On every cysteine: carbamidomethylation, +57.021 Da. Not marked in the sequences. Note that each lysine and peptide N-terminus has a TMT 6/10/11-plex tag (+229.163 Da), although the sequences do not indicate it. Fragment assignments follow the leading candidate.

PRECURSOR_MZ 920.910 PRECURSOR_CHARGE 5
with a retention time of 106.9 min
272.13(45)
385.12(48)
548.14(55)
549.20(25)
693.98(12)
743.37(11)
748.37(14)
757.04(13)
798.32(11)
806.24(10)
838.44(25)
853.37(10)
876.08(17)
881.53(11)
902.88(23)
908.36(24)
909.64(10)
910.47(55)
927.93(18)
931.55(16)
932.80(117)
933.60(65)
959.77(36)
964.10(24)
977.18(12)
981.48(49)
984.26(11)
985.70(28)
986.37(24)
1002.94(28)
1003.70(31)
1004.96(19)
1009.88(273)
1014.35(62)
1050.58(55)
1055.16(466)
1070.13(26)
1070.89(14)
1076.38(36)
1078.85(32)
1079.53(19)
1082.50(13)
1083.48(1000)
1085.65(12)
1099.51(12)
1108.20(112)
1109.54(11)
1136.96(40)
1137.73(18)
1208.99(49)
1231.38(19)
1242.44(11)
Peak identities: y2+ 272.13; y3+ 385.12; y4+ 548.14; y16++ 902.88; b23+++ 932.80; b28+++ 1108.20; y4+ isotope 549.20
Suggested sequence: TGKPLSVELGPGIMGAIFDGIQRPLSDISSQTQSIYIPR [probable]
Formula: C200[13C]8H341N51[15N]2O61S | Theoretical neutral mass: 4599.5140 Da | Explained intensity: 13% | Backbone bonds with an ion: 5 of 38 | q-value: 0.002 | Species: Mus musculus | Stretches of unproven order: T1-R23, P24-I28, S29-I35, P38-R39

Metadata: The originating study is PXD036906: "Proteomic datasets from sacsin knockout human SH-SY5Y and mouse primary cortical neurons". The sample was prepared from Mus musculus. Protein cleavage by trypsin. The fragments were produced by CID. Expect fragment mass errors of up to 0.5 m/z.